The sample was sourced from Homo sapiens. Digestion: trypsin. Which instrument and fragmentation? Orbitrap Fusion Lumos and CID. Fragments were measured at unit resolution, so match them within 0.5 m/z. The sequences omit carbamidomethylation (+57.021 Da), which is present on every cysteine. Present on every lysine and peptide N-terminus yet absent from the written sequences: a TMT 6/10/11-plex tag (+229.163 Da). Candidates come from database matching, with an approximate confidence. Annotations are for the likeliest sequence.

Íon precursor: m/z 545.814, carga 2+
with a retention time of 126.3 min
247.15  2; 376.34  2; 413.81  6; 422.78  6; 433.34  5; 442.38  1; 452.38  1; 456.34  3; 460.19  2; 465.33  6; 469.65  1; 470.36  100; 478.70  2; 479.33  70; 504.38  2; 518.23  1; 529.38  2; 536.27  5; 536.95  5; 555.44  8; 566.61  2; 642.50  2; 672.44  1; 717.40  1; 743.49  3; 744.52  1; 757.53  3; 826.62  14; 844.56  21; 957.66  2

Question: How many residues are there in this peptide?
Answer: 8 residues long.

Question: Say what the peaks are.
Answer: 247.15 = y2 | 442.38 = b2 | 518.23 = y5-H2O | 536.27 = y5 | 536.95 = precursor-H2O++ | 555.44 = b3 | 642.50 = b4 | 757.53 = b5 | 826.62 = b6-H2O | 844.56 = b6 | 957.66 = b7

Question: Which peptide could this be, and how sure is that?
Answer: VLISDSLD
Probability correct: 99%

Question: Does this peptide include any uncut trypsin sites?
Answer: It has none.

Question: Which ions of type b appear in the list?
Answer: b2, b3, b4, b5, b6 and b7.

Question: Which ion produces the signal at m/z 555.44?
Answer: The signal at m/z 555.44 is annotated b3: the first 3 residues (VLI), charge 1+.

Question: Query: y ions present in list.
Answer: y2 and y5.